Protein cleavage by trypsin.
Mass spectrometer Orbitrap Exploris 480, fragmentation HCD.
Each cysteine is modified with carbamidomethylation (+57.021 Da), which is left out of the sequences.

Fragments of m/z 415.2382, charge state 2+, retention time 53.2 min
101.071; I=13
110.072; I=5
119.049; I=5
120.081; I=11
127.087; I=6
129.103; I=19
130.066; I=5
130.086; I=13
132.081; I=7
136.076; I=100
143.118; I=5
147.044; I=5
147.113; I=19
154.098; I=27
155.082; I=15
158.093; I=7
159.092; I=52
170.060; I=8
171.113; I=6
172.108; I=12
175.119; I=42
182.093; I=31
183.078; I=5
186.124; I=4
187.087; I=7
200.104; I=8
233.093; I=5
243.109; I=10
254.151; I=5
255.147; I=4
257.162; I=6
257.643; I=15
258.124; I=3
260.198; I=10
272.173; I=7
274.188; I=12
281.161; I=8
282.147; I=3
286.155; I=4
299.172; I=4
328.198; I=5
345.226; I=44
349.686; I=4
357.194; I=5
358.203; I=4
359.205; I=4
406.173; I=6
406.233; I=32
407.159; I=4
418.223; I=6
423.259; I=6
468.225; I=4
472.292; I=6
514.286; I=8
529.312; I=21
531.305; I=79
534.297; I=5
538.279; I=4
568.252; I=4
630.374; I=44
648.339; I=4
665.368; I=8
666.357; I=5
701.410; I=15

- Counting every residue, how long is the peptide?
  A total of 7 residues.

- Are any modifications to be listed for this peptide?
  Negative.

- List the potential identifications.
  QAVWAVR, high

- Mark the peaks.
  175.119	y1
274.188	y2
345.226	y3
531.305	y4
630.374	y5
701.410	y6
200.104	b2
299.172	b3
158.093	y1-NH3
257.162	y2-NH3
328.198	y3-NH3
257.643	y4-NH3^2
182.093	b2-H2O
183.078	b2-NH3
281.161	b3-H2O
282.147	b3-NH3
468.225	b4-NH3
538.279	b5-H2O
101.071	a1
172.108	a2
406.233	precursor-H2O^2
143.118	internal AV-CO
171.113	internal AV
258.124	internal WA
286.155	internal VW
357.194	internal AVW
159.092	imm W

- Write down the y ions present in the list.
  y1, y2, y3, y4, y5 and y6.